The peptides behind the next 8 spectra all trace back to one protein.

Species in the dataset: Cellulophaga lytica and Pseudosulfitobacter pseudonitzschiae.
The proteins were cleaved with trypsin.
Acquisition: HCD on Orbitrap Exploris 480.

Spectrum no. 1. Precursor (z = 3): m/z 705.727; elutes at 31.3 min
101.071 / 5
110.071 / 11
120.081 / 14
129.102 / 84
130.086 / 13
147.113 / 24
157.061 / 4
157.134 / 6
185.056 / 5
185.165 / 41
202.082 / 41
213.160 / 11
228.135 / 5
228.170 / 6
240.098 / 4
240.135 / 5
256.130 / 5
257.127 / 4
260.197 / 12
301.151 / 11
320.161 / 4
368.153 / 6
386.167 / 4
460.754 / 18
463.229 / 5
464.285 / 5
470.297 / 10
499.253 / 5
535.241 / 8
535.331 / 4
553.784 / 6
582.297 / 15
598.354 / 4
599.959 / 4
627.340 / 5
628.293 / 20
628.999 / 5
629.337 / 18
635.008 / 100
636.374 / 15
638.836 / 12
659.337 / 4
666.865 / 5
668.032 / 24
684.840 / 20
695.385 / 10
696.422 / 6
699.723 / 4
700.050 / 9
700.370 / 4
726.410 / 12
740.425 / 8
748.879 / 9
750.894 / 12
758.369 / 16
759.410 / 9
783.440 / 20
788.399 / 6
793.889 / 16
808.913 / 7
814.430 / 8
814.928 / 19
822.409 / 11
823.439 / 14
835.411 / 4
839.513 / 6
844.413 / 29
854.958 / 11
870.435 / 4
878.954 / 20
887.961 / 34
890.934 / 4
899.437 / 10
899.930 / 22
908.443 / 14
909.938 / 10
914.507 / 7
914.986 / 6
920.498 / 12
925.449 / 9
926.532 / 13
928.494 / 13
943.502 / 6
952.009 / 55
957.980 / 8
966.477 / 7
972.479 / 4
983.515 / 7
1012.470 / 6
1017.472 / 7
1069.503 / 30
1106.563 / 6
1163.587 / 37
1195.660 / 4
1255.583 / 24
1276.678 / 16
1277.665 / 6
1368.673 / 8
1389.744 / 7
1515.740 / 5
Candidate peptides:
* LVKEQQLLGGEHFTAGFLK | firm
Peak labels:
- y17³⁺, 635.01
- y1-H2O, 129.10
- y17²⁺, 952.01
- a2, 185.17
- y11, 1163.59
- y16²⁺, 887.96
- y1, 147.11
- y18³⁺, 668.03
- y16-H2O²⁺, 878.95
- y7, 783.44
- y15-NH3²⁺, 814.93
- y8²⁺, 460.75
- y12, 1276.68
- y6, 636.37
- y11²⁺, 582.30
- y15²⁺, 823.44
- imm. F, 120.08
- b17²⁺, 928.49
- y1-NH3, 130.09
- y8, 920.50
- y12²⁺, 638.84
- y14-NH3²⁺, 750.89
- b6, 726.41
- y2, 260.20
- b2, 213.16
- imm. H, 110.07
- b16²⁺, 854.96
- b4, 470.30
- y13²⁺, 695.39
- y14²⁺, 759.41
- p-NH3³⁺, 700.05
- y15-H2O²⁺, 814.43
- y13, 1389.74
- y17-NH3²⁺, 943.50
- b7, 839.51
- y10²⁺, 553.78
- y10, 1106.56
- internal VK, 228.17
- internal EQQL, 499.25
- b12²⁺, 666.87
- internal LGG, 228.14
- y4, 464.29
- imm. Q, 101.07
- b11, 1195.66
- internal FTA, 320.16
- internal EQQ, 386.17
- p-H2O³⁺, 699.72
- y5, 535.33
- b5, 598.35
- internal QQ, 257.13

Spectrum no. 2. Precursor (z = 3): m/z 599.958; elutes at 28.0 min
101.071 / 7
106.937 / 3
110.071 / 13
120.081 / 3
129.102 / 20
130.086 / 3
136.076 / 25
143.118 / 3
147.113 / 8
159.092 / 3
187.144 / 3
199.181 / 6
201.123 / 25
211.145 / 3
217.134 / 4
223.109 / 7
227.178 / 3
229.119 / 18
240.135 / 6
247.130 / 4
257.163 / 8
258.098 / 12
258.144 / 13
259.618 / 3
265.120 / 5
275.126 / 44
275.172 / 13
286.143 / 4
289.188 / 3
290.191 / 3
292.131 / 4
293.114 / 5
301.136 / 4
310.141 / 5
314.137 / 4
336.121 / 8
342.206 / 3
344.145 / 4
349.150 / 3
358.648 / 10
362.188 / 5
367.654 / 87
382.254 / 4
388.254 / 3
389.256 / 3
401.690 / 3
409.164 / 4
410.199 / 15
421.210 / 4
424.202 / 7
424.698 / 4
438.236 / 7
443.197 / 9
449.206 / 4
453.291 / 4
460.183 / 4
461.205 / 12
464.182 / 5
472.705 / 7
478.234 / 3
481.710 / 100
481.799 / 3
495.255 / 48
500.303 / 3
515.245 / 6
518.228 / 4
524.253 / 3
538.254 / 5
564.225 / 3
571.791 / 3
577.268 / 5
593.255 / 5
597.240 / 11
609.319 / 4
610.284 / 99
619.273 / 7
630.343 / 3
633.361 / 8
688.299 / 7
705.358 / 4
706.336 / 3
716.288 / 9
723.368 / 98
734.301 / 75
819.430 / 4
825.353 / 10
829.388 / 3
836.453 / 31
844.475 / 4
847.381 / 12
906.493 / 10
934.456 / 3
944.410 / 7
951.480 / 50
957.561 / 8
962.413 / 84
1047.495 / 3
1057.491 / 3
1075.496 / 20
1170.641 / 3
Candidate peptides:
* HHWGTDIDIIDGYQK | firm
Peak labels:
- b8²⁺, 481.71
- y5, 610.28
- y6, 723.37
- b6²⁺, 367.65
- b8, 962.41
- b6, 734.30
- y8, 951.48
- y4, 495.26
- b2, 275.13
- y7, 836.45
- internal DI-CO, 201.12
- imm. Y, 136.08
- b9, 1075.50
- y1-H2O, 129.10
- internal DI, 229.12
- y2, 275.17
- y2-NH3, 258.14
- imm. H, 110.07
- b7, 847.38
- b3, 461.21
- b6-H2O²⁺, 358.65
- b3-H2O, 443.20
- b6-H2O, 716.29
- internal DGY, 336.12
- y2-H2O, 257.16
- y1, 147.11
- b8-H2O²⁺, 472.71
- b8-H2O, 944.41
- b5, 619.27
- y3, 438.24
- imm. Q, 101.07
- internal II-CO, 199.18
- y6²⁺, 362.19
- b9²⁺, 538.25
- internal DGYQ, 464.18
- y5-NH3, 593.26
- b5²⁺, 310.14
- y6-H2O, 705.36
- b5-H2O²⁺, 301.14
- b4, 518.23
- internal YQ, 292.13
- a2, 247.13
- y7-NH3, 819.43
- internal IDG, 286.14
- internal WGTD, 460.18
- y3-NH3, 421.21
- internal IDGY, 449.21
- internal DID, 344.15
- y1-NH3, 130.09
- y8-NH3, 934.46
- internal GYQ, 349.15
- y6-NH3, 706.34
- y4-NH3, 478.23
- b4²⁺, 259.62
- internal II, 227.18
- imm. W, 159.09
- b9-H2O, 1057.49

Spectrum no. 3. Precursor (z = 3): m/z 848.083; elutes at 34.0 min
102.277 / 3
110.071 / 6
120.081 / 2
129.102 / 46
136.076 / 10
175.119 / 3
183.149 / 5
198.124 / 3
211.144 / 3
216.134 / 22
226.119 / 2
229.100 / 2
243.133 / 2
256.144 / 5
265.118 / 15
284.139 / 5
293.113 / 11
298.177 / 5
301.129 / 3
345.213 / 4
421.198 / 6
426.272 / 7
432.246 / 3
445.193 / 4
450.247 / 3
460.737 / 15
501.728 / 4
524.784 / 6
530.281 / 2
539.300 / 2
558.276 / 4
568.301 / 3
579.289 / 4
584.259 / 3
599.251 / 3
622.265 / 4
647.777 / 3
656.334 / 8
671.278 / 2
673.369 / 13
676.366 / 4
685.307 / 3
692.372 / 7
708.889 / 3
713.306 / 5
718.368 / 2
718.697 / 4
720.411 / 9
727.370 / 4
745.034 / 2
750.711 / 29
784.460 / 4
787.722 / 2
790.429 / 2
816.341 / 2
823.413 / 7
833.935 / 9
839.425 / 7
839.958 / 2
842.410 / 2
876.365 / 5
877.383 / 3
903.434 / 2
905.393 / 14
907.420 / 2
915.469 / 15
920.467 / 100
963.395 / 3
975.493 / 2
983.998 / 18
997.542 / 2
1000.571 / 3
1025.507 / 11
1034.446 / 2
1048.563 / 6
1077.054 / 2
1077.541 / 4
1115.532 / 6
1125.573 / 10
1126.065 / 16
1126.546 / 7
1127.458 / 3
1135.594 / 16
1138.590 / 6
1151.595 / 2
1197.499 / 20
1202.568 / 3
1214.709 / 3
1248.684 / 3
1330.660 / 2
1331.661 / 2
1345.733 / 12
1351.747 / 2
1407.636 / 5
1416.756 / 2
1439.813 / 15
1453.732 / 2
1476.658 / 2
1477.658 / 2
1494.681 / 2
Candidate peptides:
* YEPWHYSYAPISKPMLEQFR | firm
Peak labels:
- y7, 920.47
- y18³⁺, 750.71
- internal SK, 216.13
- b9, 1197.50
- y16²⁺, 984.00
- y9, 1135.59
- y18²⁺+i, 1126.07
- y15²⁺, 915.47
- y7²⁺, 460.74
- a2, 265.12
- y11²⁺, 673.37
- y11, 1345.73
- b2, 293.11
- y18²⁺, 1125.57
- imm. Y, 136.08
- y14²⁺, 833.94
- internal PISK, 426.27
- y5, 692.37
- y6, 823.41
- internal PWH, 421.20
- imm. H, 110.07
- y8, 1048.56
- y8²⁺, 524.78
- b5, 713.31
- b11, 1407.64
- internal PW, 284.14
- internal PIS, 298.18
- b6, 876.37
- internal PI-CO, 183.15
- internal PW-CO, 256.14
- y4, 579.29
- internal PWHY, 584.26
- b9²⁺, 599.25
- y12²⁺, 708.89
- y3, 450.25
- y10, 1248.68
- a5, 685.31
- internal HY, 301.13
- internal SK-H2O, 198.12
- y9²⁺, 568.30
- b10²⁺, 647.78
- internal PI, 211.14
- b7, 963.40
- y1, 175.12
- y12, 1416.76
- p-NH3³⁺, 842.41
- b12, 1494.68
- internal LE, 243.13
- y7-NH3, 903.43
- internal PM, 229.10
- y16-NH3²⁺, 975.49
- b12-H2O+i, 1477.66
- b12-H2O, 1476.66
- imm. F, 120.08
Probable co-eluting peptide: GAKPQTLINDILSPTK (2+), giving y3 345.21, y4 432.25, y9 1000.57, y13 1439.81

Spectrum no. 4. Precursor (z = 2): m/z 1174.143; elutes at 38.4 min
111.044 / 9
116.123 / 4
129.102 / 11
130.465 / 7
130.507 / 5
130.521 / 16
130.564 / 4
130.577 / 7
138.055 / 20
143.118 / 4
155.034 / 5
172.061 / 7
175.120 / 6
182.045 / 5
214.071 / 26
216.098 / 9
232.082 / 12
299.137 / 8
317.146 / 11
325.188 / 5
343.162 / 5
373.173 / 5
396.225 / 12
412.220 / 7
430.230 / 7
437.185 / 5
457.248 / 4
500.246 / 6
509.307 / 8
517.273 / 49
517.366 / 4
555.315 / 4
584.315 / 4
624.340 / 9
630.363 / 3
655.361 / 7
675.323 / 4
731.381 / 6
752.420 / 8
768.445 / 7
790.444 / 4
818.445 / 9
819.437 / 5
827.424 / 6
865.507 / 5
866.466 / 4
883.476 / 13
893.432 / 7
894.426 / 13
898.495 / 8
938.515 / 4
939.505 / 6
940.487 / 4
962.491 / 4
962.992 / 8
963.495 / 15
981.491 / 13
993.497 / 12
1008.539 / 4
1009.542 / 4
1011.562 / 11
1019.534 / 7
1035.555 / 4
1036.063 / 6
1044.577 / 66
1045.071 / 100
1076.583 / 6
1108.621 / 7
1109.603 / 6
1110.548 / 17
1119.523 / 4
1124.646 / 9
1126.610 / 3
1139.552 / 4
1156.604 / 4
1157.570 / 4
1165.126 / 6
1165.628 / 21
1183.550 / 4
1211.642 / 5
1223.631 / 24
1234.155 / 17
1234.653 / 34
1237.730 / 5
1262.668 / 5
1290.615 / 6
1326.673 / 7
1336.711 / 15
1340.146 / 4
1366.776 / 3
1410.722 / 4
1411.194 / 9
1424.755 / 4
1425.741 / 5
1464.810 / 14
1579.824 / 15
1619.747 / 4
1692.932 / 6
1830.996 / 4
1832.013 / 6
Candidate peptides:
* MKPLNAIDKIIEYSTIPGTSR | firm
Peak labels:
- y19²⁺+i, 1045.07
- y19²⁺, 1044.58
- y5, 517.27
- y11, 1223.63
- p-NH3²⁺, 1165.63
- y10, 1110.55
- y12, 1336.71
- y9-H2O, 963.50
- y14, 1579.82
- y13, 1464.81
- y9, 981.49
- b8, 883.48
- internal PLNA, 396.23
- b9, 1011.56
- internal PLNAID, 624.34
- b10, 1124.65
- y8, 818.45
- internal PLNAI, 509.31
- b6, 655.36
- b7, 768.45
- y20²⁺, 1108.62
- b16+i, 1832.01
- p-H2O²⁺, 1165.13
- y19-NH3²⁺, 1036.06
- y1, 175.12
- y15, 1692.93
- y17²⁺, 939.51
- y5-NH3, 500.25
- internal PGTS, 343.16
- internal PLN, 325.19
- b11, 1237.73
- b16, 1831.00
- y19-H2O²⁺, 1035.56
- b5, 584.32
- y6, 630.36
- b12, 1366.78

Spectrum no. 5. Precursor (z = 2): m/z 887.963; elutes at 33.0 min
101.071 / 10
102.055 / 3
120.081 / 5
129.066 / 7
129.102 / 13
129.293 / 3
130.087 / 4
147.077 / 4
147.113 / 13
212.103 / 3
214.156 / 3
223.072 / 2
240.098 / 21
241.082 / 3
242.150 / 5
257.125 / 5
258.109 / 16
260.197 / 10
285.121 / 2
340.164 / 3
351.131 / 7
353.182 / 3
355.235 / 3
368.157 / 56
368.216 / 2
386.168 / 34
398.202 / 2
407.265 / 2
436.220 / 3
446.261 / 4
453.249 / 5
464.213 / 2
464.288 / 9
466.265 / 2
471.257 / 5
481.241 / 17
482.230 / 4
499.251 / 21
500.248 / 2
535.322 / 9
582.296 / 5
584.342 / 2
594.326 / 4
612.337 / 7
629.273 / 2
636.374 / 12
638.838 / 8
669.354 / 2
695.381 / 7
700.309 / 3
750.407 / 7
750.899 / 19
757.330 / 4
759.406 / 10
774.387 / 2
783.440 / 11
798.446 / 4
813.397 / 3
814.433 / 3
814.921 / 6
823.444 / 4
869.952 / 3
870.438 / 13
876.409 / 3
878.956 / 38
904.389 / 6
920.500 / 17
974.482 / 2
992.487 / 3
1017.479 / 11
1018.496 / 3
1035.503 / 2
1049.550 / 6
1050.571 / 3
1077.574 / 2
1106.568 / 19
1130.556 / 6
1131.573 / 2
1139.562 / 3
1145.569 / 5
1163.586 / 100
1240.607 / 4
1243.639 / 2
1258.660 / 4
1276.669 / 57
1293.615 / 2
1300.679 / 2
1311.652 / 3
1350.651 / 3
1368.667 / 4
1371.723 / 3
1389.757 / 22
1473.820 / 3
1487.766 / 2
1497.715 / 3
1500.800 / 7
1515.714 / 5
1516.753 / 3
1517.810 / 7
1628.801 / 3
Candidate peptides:
* EQQLLGGEHFTAGFLK | firm
Peak labels:
- y11, 1163.59
- y12, 1276.67
- b3-H2O, 368.16
- p-H2O²⁺, 878.96
- b3, 386.17
- y13, 1389.76
- b2-H2O, 240.10
- b4, 499.25
- y14-NH3²⁺, 750.90
- y10, 1106.57
- b4-H2O, 481.24
- y8, 920.50
- b2, 258.11
- y1-H2O, 129.10
- y1, 147.11
- y6, 636.37
- y7, 783.44
- y14²⁺, 759.41
- imm. Q, 101.07
- y2, 260.20
- y4, 464.29
- y5, 535.32
- y12²⁺, 638.84
- y14, 1517.81
- y14-H2O²⁺, 750.41
- internal AG, 129.07
- y13²⁺, 695.38
- b5, 612.34
- y14-NH3, 1500.80
- y9, 1049.55
- y11-H2O, 1145.57
- internal QQ, 257.13
- internal QL, 242.15
- imm. F, 120.08
- b14, 1515.71
- y11²⁺, 582.30
- a4, 471.26
- b4-NH3, 482.23
- y12-H2O, 1258.66
- b5-H2O, 594.33
- y1-NH3, 130.09
- b13, 1368.67
- y15²⁺, 823.44
- b11, 1240.61
- a1, 102.06
- b14-H2O, 1497.72
- b9, 992.49
- b13-H2O, 1350.65
- b10, 1139.56
- internal QLL, 355.24
- b2-NH3, 241.08
- y15-H2O²⁺, 814.43
- b15, 1628.80
- internal QL-CO, 214.16
- b9-H2O, 974.48
- b6, 669.35
- y3, 407.27
- a5, 584.34
- b12-H2O, 1293.62

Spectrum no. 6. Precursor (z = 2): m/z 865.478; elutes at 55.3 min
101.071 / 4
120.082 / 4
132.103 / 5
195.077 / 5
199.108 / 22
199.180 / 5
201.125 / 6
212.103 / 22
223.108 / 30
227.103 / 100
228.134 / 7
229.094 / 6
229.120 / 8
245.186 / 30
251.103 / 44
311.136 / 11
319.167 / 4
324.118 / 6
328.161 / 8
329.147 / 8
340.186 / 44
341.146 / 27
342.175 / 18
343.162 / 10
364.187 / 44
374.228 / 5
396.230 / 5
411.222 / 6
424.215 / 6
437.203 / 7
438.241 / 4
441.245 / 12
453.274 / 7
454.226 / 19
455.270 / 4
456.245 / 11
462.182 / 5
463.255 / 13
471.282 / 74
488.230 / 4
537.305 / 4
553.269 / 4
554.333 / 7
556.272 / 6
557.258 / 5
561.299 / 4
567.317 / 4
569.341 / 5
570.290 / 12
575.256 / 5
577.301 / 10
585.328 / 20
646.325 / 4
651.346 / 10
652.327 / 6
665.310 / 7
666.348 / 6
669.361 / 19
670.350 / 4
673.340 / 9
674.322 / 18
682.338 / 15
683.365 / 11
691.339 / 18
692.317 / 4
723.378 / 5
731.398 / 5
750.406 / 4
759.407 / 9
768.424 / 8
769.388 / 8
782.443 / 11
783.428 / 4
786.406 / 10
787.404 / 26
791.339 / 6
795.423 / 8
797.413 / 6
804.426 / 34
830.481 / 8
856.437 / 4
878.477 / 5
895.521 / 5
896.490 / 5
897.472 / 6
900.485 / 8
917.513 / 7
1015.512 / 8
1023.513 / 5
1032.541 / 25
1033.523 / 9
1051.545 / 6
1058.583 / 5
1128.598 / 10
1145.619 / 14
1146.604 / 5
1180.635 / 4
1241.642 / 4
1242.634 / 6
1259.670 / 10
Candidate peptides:
* SYIVNNILDINPELL | firm
Peak labels:
- internal PE, 227.10
- y4, 471.28
- b2, 251.10
- b3, 364.19
- internal PEL, 340.19
- b7, 804.43
- y2, 245.19
- a2, 223.11
- internal NPE, 341.15
- b7-NH3, 787.40
- b9, 1032.54
- internal NP, 212.10
- internal PE-CO, 199.11
- y5, 585.33
- b6, 691.34
- internal NNI, 342.18
- b6-NH3, 674.32
- b10, 1145.62
- b4, 463.26
- internal IVNN, 441.25
- internal NILD, 456.25
- b11, 1259.67
- b7-H2O, 786.41
- internal DIN, 343.16
- b10-NH3, 1128.60
- b5, 577.30
- b6-H2O, 673.34
- b8-NH3, 900.49
- y7-H2O, 795.42
- internal LD, 229.12
- b9-NH3, 1015.51
- internal VNN, 328.16
- b8, 917.51
- y4-H2O, 453.27
- internal NI, 228.13
- internal LD-CO, 201.13
- internal NN, 229.09
- b11-NH3, 1242.63
- y1, 132.10
- y3, 374.23
- y5-H2O, 567.32
- b11-H2O, 1241.64

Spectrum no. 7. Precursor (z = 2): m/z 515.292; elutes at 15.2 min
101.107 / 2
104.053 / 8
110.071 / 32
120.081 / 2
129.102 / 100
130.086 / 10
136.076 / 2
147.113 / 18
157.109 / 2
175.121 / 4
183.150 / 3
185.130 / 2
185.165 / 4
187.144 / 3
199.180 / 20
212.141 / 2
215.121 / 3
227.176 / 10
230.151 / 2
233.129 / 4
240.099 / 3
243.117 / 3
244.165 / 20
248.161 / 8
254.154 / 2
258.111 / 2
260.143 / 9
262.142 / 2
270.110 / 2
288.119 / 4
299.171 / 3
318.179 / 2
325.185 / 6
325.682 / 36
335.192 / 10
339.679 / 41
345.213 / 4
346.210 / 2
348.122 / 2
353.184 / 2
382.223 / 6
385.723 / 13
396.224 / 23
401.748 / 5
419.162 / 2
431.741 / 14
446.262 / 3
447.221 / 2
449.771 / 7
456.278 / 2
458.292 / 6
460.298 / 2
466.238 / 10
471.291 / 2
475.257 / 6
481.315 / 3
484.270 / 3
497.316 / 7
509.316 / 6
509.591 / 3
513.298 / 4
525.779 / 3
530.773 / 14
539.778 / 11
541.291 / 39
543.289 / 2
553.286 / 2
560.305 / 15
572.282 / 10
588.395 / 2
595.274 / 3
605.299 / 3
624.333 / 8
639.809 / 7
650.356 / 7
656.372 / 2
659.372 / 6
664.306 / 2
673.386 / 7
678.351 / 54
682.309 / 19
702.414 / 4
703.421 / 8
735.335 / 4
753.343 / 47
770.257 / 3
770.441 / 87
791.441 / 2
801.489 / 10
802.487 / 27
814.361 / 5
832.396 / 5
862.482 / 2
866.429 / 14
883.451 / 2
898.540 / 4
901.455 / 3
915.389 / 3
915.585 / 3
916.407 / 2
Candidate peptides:
* MKPLNAIDK | firm
Peak labels:
- y1-H2O, 129.10
- y7, 770.44
- internal PLNA, 396.22
- y1, 147.11
- y5, 560.31
- y7²⁺, 385.72
- y1-NH3, 130.09
- b2, 260.14
- imm. M, 104.05
- internal PLNAID, 624.33
- y8²⁺, 449.77
- y6, 673.39
- internal PLN, 325.19
- y8, 898.54
- y4, 446.26
- y4-NH3²⁺, 215.12
- b2-NH3, 243.12
- internal LNA, 299.17
- y2, 262.14
- imm. K, 101.11
Probable co-eluting peptide: RPVMGHIASEMSTK (3+), giving y2 248.16, y3 335.19, b4 484.27, b5 541.29, y5 595.27, b6 678.35, y6 682.31, y7 753.34, b7 791.44, y8 866.43

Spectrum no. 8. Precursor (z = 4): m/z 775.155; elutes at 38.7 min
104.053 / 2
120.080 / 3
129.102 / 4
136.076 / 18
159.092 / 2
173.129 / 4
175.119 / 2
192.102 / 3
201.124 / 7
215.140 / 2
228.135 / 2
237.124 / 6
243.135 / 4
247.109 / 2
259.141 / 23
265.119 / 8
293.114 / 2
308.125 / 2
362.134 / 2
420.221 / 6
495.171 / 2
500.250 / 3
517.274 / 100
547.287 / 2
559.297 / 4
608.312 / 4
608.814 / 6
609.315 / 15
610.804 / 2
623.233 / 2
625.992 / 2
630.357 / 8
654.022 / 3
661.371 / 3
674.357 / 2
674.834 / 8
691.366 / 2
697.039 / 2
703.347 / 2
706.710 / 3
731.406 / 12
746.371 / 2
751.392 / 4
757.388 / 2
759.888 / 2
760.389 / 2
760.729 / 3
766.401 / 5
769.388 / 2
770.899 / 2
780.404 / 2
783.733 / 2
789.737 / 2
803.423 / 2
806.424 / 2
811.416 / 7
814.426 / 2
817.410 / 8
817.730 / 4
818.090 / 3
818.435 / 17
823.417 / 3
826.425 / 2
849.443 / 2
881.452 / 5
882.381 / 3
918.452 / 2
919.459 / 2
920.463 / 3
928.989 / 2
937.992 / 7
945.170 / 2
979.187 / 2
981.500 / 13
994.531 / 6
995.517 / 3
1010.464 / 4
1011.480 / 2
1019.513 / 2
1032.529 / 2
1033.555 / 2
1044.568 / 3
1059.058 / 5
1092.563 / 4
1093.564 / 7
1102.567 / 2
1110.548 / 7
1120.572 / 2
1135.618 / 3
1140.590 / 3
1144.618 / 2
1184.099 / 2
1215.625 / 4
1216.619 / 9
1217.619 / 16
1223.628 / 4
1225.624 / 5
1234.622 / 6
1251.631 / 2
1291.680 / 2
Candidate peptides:
* YTDDQKMKPLNAIDKIIEYSTIPGTSR | firm
Peak labels:
- y5, 517.27
- y5²⁺, 259.14
- imm. Y, 136.08
- y8, 818.44
- y9, 981.50
- y7, 731.41
- y6, 630.36
- b14²⁺, 817.41
- b2, 265.12
- y10, 1110.55
- b16²⁺, 937.99
- a2, 237.12
- b21²⁺, 1234.62
- y4, 420.22
- b17²⁺, 994.53
- b21-H2O²⁺, 1225.62
- b15²⁺, 881.45
- b18²⁺, 1059.06
- y11, 1223.63
- b8, 1010.46
- internal IE, 243.14
- b19³⁺, 760.73
- y5-NH3, 500.25
- y19²⁺, 1044.57
- b19²⁺, 1140.59
- b21³⁺, 823.42
- internal TI, 215.14
- y25³⁺, 945.17
- b4, 495.17
- b10²⁺, 610.80
- p-NH3⁴⁺, 770.90
- b13²⁺+i, 760.39
- b20²⁺, 1184.10
- b20³⁺, 789.74
- y1, 175.12
- b16-H2O²⁺, 928.99
- b5, 623.23
- imm. M, 104.05
- b13²⁺, 759.89
- b2-H2O, 247.11
- b12²⁺, 703.35
- b3-H2O, 362.13
- internal EY, 293.11
- internal LN, 228.14

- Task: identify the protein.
  Peptidase M15B and M15C DD-carboxypeptidase VanY/endolysin (Celly_0615, F0RAQ7, Cellulophaga lytica).

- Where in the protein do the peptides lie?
  YTDDQKMKPLNAIDKIIEYSTIPGTSR (100-126), MKPLNAIDK (106-114), MKPLNAIDKIIEYSTIPGTSR (106-126), HHWGTDIDIIDGYQK (127-141), YEPWHYSYAPISKPMLEQFR (189-208), LVKEQQLLGGEHFTAGFLK (215-233), EQQLLGGEHFTAGFLK (218-233), SYIVNNILDINPELL (234-248).

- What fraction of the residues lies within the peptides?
  Residues covered: 96; residues in the protein: 248; coverage: 39%.